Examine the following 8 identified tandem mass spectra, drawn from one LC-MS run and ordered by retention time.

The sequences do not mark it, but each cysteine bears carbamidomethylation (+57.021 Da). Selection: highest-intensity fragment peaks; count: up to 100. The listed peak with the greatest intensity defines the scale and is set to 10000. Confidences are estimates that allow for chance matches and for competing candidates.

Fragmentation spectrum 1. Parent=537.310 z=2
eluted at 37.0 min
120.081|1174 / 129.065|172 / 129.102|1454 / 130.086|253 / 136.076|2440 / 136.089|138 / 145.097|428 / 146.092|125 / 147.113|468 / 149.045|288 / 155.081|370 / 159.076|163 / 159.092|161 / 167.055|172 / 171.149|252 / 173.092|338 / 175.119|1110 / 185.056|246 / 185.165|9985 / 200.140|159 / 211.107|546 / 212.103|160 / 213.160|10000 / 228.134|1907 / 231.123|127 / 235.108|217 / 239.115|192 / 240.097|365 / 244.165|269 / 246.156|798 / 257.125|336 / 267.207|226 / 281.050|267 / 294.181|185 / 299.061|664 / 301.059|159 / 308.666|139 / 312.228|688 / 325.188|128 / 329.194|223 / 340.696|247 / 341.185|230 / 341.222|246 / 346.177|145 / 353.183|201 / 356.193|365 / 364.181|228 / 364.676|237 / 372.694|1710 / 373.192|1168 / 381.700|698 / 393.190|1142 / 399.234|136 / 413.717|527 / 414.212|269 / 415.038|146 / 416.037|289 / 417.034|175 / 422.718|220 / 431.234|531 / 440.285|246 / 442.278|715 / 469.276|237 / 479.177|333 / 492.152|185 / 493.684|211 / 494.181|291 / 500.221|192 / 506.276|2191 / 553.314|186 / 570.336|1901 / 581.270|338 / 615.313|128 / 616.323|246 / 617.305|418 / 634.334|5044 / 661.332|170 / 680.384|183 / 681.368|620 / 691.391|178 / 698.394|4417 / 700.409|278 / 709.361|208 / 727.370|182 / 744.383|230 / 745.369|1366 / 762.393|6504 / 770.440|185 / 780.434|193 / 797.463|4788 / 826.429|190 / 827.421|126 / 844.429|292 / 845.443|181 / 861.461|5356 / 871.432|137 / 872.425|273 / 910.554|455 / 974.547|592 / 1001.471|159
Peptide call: VLVQQLM(ox)AR (prob. 99%)
Modified residues: oxidation on M7; Molecular formula: C46H84N14O13S
Labelled peaks: 175.119 y1+, 246.156 y2+, 393.190 y3+, 506.276 y4+, 634.334 y5+, 762.393 y6+, 381.700 y6++, 861.461 y7+, 431.234 y7++, 974.547 y8+, 213.160 b2+, 312.228 b3+, 440.285 b4+, 329.194 y3-CH4SO+, 442.278 y4-CH4SO+, 570.336 y5-CH4SO+, 617.305 y5-NH3+, 698.394 y6-CH4SO+, 745.369 y6-NH3+, 797.463 y7-CH4SO+, 844.429 y7-NH3+, 399.234 y7-CH4SO++, 422.718 y7-NH3++, 185.165 a2+, 200.140 VQ-CO internal, 228.134 VQ internal, 257.125 QQ internal, 356.193 VQQ internal, 469.276 LVQQ internal

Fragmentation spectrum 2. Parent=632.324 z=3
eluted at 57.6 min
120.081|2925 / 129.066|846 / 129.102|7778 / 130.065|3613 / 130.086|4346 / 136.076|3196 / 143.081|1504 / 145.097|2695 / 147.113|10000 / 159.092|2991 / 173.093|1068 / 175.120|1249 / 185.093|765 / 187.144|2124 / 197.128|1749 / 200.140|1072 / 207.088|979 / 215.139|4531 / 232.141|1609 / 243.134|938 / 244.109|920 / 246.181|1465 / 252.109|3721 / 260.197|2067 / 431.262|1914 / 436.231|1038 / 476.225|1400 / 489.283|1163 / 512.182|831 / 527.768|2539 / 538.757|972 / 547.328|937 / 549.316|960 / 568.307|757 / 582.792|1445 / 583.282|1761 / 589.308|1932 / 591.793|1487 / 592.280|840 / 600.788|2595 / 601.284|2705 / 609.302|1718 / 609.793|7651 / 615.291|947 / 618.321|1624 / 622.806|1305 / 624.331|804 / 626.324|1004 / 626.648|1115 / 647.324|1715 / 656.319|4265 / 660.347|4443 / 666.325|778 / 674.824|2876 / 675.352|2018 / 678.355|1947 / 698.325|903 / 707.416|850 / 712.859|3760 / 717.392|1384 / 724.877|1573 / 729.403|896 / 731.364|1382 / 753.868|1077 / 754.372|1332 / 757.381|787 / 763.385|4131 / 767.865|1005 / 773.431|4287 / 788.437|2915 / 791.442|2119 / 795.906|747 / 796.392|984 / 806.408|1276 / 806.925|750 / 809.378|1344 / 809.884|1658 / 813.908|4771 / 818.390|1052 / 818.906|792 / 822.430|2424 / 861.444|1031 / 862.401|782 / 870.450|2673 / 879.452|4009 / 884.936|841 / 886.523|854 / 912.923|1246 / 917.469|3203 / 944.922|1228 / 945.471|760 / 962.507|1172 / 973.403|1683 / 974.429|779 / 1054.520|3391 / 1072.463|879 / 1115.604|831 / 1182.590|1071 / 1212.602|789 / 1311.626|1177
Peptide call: HNGEWRPVIGSDWTLK (prob. 99%)
Modified residues: none; Molecular formula: C86H127N25O24
Labelled peaks: 147.113 y1+, 260.197 y2+, 547.328 y4+, 806.408 y7+, 1115.604 y10+, 729.403 y12++, 822.430 y14++, 879.452 y15++, 252.109 b2+, 674.824 b12++, 767.865 b13++, 818.390 b14++, 129.102 y1-H2O+, 130.086 y1-NH3+, 731.364 y6-H2O+, 813.908 y14-NH3++, 870.450 y15-H2O++, 809.378 b14-H2O++, 809.884 b14-NH3++, 626.324 p-H2O+++, 626.648 p-NH3+++, 159.092 W immonium

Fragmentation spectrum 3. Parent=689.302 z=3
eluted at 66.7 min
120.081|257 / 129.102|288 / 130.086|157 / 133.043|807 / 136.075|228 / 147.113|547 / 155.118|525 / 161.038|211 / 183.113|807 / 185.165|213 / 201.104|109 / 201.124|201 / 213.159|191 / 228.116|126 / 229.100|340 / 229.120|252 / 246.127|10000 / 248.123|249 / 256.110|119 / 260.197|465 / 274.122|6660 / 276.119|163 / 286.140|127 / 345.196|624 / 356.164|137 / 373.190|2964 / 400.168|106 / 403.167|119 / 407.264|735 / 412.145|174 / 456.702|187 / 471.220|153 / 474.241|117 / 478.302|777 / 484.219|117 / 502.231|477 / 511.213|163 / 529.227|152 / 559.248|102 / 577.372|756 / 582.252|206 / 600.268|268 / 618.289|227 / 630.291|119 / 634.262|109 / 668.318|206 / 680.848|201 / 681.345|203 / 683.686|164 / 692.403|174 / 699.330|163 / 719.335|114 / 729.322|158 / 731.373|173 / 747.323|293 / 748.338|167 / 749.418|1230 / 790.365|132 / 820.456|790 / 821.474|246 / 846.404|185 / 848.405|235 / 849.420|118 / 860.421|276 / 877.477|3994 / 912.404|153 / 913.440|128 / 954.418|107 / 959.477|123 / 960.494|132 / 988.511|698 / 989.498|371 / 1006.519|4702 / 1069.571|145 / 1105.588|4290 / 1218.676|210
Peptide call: DFHYAVGYNSPM(ox)TMFNR (prob. 85%)
Modified residues: oxidation on M12; Molecular formula: C92H128N24O27S2
Labelled peaks: 668.318 y5+, 912.404 y7+, 456.702 y7++, 400.168 b3+, 634.262 b5+, 790.365 b7+, 848.405 y7-CH4SO+, 120.081 F immonium, 136.075 Y immonium
Probable second peptide in the scan: CLVEGAGDVAFIK, 2+, precursor 689.86. Ions: 147.113 y1+, 260.197 y2+, 274.122 b2+, 373.190 b3+, 407.264 y3+, 478.302 y4+, 502.231 b4+, 577.372 y5+, 630.291 b6+, 692.403 y6+, 749.418 y7+, 820.456 y8+, 877.477 y9+, 1006.519 y10+, 1105.588 y11+, 1218.676 y12+

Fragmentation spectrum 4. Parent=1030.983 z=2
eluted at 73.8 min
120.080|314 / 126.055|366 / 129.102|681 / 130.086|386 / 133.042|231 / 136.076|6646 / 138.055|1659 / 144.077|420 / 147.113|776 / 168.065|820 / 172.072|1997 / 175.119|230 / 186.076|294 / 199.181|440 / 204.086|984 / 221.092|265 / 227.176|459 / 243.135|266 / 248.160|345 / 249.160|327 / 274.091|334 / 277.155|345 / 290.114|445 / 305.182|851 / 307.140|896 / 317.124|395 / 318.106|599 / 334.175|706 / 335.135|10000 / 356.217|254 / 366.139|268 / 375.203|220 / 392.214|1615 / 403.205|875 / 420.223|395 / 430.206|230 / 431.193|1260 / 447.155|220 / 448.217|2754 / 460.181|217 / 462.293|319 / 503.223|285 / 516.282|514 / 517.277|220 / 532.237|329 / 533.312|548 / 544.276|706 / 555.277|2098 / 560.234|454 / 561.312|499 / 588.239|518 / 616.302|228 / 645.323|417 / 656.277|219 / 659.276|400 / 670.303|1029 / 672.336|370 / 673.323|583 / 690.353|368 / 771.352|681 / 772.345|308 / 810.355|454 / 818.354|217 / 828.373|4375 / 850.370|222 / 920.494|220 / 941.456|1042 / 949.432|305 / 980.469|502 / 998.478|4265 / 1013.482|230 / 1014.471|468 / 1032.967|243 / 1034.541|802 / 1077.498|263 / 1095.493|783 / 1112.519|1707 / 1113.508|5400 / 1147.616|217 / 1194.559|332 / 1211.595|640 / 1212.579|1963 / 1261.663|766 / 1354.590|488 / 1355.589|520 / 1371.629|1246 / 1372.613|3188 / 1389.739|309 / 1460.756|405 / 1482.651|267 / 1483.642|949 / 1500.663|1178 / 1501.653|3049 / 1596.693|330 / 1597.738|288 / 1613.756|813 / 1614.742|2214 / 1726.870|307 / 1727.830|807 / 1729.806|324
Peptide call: NGYLLECVNGIGTDYSGTK (prob. 99%)
Modified residues: only the fixed ones; Molecular formula: C88H137N23O32S
Labelled peaks: 147.113 y1+, 248.160 y2+, 305.182 y3+, 392.214 y4+, 555.277 y5+, 670.303 y6+, 771.352 y7+, 828.373 y8+, 941.456 y9+, 998.478 y10+, 1112.519 y11+, 1211.595 y12+, 1371.629 y13+, 1500.663 y14+, 1613.756 y15+, 172.072 b2+, 335.135 b3+, 448.217 b4+, 850.370 b7+, 129.102 y1-H2O+, 130.086 y1-NH3+, 810.355 y8-H2O+, 980.469 y10-H2O+, 1095.493 y11-NH3+, 1194.559 y12-NH3+, 1354.590 y13-NH3+, 1482.651 y14-H2O+, 1483.642 y14-NH3+, 317.124 b3-H2O+, 318.106 b3-NH3+, 430.206 b4-H2O+, 431.193 b4-NH3+, 544.276 b5-NH3+, 672.336 b6-H2O+, 673.323 b6-NH3+, 144.077 a2+, 307.140 a3+, 420.223 a4+, 199.181 LL-CO internal, 221.092 GY internal, 227.176 LL internal, 243.135 LE internal, 249.160 YL-CO internal, 277.155 YL internal, 334.175 GYL internal, 356.217 LLE internal, 133.042 C(cam) immonium, 136.076 Y immonium, 1355.589 y13-NH3+ 13C

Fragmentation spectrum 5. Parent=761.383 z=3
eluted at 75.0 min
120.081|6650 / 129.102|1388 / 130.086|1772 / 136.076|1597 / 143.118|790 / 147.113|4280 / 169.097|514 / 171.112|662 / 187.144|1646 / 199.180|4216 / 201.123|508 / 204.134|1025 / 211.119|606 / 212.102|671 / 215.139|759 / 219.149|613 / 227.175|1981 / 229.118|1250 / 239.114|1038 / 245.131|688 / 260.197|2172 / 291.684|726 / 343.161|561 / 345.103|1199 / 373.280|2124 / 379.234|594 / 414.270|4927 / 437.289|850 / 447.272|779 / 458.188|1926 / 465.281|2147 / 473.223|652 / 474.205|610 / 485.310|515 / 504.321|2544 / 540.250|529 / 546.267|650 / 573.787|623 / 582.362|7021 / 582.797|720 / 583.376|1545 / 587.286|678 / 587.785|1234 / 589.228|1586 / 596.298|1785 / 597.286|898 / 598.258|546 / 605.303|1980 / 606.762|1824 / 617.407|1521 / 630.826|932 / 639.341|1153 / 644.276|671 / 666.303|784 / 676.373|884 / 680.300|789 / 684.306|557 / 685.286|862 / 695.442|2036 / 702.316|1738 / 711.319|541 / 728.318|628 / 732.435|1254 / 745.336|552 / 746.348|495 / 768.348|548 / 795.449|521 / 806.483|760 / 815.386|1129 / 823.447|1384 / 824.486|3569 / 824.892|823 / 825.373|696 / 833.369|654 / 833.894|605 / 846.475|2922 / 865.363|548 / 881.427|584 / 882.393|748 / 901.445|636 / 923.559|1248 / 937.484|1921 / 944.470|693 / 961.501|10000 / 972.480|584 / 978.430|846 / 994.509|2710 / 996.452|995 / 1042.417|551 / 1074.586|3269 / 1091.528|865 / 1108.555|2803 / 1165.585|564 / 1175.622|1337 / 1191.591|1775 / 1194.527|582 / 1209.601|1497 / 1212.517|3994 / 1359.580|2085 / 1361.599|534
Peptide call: VAYSHSTSYTDFVELPAPLGK (prob. 99%)
Modified residues: none; Molecular formula: C105H156N24O33
Labelled peaks: 147.113 y1+, 204.134 y2+, 414.270 y4+, 485.310 y5+, 582.362 y6+, 291.684 y6++, 695.442 y7+, 824.486 y8+, 923.559 y9+, 171.112 b2+, 746.348 b7+, 833.369 b8+, 996.452 b9+, 1212.517 b11+, 606.762 b11++, 1359.580 b12+, 680.300 b12++, 129.102 y1-H2O+, 130.086 y1-NH3+, 806.483 y8-H2O+, 540.250 b5-H2O+, 978.430 b9-H2O+, 143.118 a2+, 379.234 LPAP internal, 120.081 F immonium, 136.076 Y immonium
Probable second peptide in the scan: IITHPNFNGNTLDNDIMLIK, 3+, precursor 761.73. Ions: 227.175 b2+, 260.197 y2+, 373.280 y3+, 465.281 b4+, 504.321 y4+, 617.407 y5+, 676.373 b6+, 732.435 y6+, 823.447 b7+, 846.475 y7+, 937.484 b8+, 961.501 y8+, 994.509 b9+, 1074.586 y9+, 1108.555 b10+, 1209.601 b11+

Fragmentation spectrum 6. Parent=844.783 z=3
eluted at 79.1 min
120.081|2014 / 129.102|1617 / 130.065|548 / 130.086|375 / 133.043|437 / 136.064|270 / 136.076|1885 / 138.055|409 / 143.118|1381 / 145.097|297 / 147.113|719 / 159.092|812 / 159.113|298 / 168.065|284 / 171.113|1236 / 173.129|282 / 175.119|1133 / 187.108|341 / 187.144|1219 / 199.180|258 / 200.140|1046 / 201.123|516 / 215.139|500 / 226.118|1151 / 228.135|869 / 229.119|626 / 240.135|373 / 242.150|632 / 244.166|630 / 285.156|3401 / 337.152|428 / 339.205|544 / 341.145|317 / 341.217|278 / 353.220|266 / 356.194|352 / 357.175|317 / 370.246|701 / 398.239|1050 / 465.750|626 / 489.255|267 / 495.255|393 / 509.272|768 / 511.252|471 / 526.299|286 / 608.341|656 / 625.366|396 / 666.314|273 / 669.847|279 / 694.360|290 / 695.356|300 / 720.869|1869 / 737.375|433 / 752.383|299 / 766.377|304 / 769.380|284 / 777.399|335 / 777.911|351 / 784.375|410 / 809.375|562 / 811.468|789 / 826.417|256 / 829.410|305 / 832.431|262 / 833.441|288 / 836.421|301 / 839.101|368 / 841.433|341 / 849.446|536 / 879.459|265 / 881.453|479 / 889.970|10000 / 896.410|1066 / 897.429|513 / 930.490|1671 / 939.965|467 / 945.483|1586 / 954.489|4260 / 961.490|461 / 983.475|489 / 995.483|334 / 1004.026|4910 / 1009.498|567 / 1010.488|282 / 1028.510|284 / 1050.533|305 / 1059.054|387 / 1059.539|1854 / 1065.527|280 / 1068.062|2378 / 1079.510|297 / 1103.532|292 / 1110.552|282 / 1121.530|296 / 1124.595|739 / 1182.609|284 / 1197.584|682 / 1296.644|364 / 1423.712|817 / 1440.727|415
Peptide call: GLNLQVEPQLPAGGLDGVREQWR (prob. 99%)
Modified residues: none; Molecular formula: C111H178N34O34
Labelled peaks: 175.119 y1+, 489.255 y3+, 930.490 y7+, 465.750 y7++, 1440.727 y13+, 720.869 y13++, 841.433 y15++, 889.970 y16++, 954.489 y17++, 1004.026 y18++, 1068.062 y19++, 1124.595 y20++, 171.113 b2+, 285.156 b3+, 398.239 b4+, 526.299 b5+, 625.366 b6+, 1423.712 y13-NH3+, 832.431 y15-H2O++, 881.453 y16-NH3++, 945.483 y17-H2O++, 1059.054 y19-H2O++, 1059.539 y19-NH3++, 509.272 b5-NH3+, 608.341 b6-NH3+, 737.375 b7-NH3+, 833.441 b8-H2O+, 143.118 a2+, 370.246 a4+, 839.101 p-NH3+++, 200.140 LN-CO internal, 201.123 VE-CO internal, 226.118 PQ internal, 228.135 LN internal, 229.119 VE internal, 242.150 LQ internal, 339.205 PQL internal, 341.217 LNL internal, 356.194 NLQ internal, 357.175 QVE internal, 511.252 PAGGLD internal, 159.092 W immonium

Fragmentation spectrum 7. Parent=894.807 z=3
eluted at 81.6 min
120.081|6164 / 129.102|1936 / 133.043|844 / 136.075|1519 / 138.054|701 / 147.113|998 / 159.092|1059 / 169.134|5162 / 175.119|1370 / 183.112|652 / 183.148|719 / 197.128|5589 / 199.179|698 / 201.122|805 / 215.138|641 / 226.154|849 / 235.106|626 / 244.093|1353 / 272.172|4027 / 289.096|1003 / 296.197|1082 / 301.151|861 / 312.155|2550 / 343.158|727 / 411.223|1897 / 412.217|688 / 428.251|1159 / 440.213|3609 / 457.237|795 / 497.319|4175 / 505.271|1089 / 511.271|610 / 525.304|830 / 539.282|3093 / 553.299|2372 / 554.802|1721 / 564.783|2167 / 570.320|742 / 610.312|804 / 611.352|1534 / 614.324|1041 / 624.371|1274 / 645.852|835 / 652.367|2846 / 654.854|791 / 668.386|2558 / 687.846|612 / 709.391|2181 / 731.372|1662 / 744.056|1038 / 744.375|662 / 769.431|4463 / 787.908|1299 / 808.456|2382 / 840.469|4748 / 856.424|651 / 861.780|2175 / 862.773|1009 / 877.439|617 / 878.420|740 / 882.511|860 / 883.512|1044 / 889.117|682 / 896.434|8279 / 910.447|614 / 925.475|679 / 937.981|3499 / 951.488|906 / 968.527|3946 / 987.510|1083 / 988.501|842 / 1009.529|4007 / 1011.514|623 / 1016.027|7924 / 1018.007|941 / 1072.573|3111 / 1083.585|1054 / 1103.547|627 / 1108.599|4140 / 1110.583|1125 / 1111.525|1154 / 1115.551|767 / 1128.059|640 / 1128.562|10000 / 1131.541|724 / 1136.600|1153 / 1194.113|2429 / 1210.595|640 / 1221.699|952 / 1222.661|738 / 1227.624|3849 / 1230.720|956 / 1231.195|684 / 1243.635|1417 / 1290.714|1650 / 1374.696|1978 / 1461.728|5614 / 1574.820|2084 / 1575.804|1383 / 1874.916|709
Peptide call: VPVDQIGVSGGVISFVCQATGNPKPR (prob. 95%)
Modified residues: only the fixed ones; Molecular formula: C117H192N34O36S
Labelled peaks: 175.119 y1+, 272.172 y2+, 497.319 y4+, 668.386 y6+, 769.431 y7+, 840.469 y8+, 968.527 y9+, 1128.562 y10+, 564.783 y10++, 1227.624 y11+, 614.324 y11++, 1374.696 y12+, 687.846 y12++, 1461.728 y13+, 731.372 y13++, 1574.820 y14+, 787.908 y14++, 937.981 y18++, 987.510 y19++, 1016.027 y20++, 1072.573 y21++, 1136.600 y22++, 1194.113 y23++, 1243.635 y24++, 861.780 y25+++, 197.128 b2+, 296.197 b3+, 411.223 b4+, 539.282 b5+, 652.367 b6+, 709.391 b7+, 808.456 b8+, 1009.529 b11+, 1108.599 b12+, 1221.699 b13+, 1111.525 y10-NH3+, 1210.595 y11-NH3+, 1290.714 b14-H2O+, 169.134 a2+, 624.371 a6+, 183.112 IS-H2O internal, 201.122 IS internal, 226.154 PK internal, 235.106 SF internal, 244.093 DQ internal, 289.096 CQ internal, 301.151 QAT internal, 312.155 PVD internal, 343.158 VDQ internal, 440.213 PVDQ internal, 553.299 PVDQI internal, 120.081 F immonium, 133.043 C(cam) immonium

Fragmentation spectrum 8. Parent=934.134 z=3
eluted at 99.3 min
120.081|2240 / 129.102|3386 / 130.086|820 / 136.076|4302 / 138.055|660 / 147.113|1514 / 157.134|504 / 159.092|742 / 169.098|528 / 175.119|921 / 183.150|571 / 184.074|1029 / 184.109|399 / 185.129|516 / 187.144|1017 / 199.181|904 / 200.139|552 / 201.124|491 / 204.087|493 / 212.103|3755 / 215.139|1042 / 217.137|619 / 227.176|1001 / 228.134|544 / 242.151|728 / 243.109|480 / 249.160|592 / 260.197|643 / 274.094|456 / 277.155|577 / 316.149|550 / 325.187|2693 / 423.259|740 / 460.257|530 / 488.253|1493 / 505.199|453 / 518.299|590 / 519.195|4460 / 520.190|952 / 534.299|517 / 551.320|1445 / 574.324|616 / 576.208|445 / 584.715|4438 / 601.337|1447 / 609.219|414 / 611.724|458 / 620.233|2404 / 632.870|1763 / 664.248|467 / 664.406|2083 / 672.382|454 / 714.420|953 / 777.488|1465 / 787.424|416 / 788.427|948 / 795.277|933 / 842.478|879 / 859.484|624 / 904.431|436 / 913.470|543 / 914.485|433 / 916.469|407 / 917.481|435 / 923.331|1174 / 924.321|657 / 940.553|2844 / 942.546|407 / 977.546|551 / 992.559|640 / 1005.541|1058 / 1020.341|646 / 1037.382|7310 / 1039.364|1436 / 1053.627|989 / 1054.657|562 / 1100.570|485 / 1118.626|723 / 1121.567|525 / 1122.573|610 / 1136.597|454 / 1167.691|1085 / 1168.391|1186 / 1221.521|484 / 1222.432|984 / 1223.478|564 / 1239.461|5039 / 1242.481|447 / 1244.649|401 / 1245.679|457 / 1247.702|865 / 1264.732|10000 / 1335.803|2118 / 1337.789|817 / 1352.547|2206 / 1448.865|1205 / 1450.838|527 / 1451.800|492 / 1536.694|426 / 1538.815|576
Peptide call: MPYGCGEQNMALLAPNIYILQYLK (prob. 99%)
Modified residues: only the fixed ones; Molecular formula: C127H198N30O35S3
Labelled peaks: 147.113 y1+, 260.197 y2+, 423.259 y3+, 551.320 y4+, 664.406 y5+, 777.488 y6+, 940.553 y7+, 1053.627 y8+, 1167.691 y9+, 1264.732 y10+, 632.870 y10++, 1448.865 y12+, 609.219 b5+, 795.277 b7+, 923.331 b8+, 1037.382 b9+, 1239.461 b11+, 1352.547 b12+, 129.102 y1-H2O+, 130.086 y1-NH3+, 534.299 y4-NH3+, 1247.702 y10-NH3+, 1222.432 b11-NH3+, 157.134 AL-CO internal, 169.098 AP internal, 184.109 PN-CO internal, 185.129 AL internal, 199.181 LL-CO internal, 200.139 NI-CO internal, 212.103 PN internal, 227.176 LL internal, 228.134 NI internal, 242.151 LQ internal, 243.109 QN internal, 249.160 IY-CO internal, 277.155 IY internal, 325.187 PNI internal, 488.253 PNIY internal, 518.299 YILQ internal, 601.337 PNIYI internal, 714.420 PNIYIL internal, 136.076 Y immonium

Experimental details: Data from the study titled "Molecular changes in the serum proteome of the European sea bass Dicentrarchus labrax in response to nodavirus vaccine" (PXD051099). Sample origin: Dicentrarchus labrax. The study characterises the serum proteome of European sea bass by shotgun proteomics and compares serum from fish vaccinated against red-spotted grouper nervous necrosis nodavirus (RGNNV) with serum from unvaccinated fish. Serum proteins run briefly into SDS-PAGE, excised as a single band, trypsin digested; peptides separated by reverse-phase nanoLC (Vanquish Neo) and analysed label-free on an Orbitrap Exploris 480. Recorded for this sample: material: blood serum. Peptides were produced with trypsin as the protease. Run on Orbitrap Exploris 480.